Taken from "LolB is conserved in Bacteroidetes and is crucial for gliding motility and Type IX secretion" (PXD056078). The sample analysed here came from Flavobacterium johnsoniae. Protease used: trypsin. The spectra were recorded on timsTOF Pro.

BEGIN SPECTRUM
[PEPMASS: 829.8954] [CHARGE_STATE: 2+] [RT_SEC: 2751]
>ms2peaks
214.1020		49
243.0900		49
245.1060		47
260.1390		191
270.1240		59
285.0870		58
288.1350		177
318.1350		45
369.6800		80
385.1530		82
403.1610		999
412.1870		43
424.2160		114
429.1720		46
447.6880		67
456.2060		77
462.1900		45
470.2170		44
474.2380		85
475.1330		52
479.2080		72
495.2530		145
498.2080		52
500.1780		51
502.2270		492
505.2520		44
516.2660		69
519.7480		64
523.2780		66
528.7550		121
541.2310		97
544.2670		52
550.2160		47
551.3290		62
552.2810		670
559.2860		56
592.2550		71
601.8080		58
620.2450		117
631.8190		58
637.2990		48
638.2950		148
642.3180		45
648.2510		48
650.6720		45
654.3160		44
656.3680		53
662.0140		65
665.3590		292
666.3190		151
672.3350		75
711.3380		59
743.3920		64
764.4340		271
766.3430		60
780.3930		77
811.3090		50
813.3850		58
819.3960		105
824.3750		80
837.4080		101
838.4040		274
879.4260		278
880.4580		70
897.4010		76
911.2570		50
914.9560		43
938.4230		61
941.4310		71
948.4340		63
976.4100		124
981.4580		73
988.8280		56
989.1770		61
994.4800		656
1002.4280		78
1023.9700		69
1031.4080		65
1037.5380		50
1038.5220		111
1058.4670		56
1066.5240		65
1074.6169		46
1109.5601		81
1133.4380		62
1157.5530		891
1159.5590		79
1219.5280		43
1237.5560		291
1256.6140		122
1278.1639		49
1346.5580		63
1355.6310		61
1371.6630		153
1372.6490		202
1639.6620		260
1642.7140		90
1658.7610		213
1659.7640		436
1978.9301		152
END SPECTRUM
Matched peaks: 260.1390 (a2), 270.1240 (b2-H2O), 288.1350 (b2), 385.1530 (b3-H2O), 403.1610 (b3), 424.2160 (y4), 474.2380 (a4), 495.2530 (y5), 502.2270 (b4), 552.2810 (y6), 665.3590 (y7), 764.4340 (y8), 976.4100 (b8-H2O), 994.4800 (y10), 1157.5530 (y11), 1256.6140 (y12), 1371.6630 (y13), 1658.7610 (precursor)
Sequence: TWDVYDDVIGAYGGK
P(correct): 99%
Modifications: none
Calculated mass: 1657.7624 Da
Error: +8.3 ppm
Matched intensity: 46%
Cleavages seen: 9 of 14
Taxon: Flavobacterium johnsoniae
Observed mass: 1657.776 Da
Order not shown by the fragments: T1-W2, Y12-K15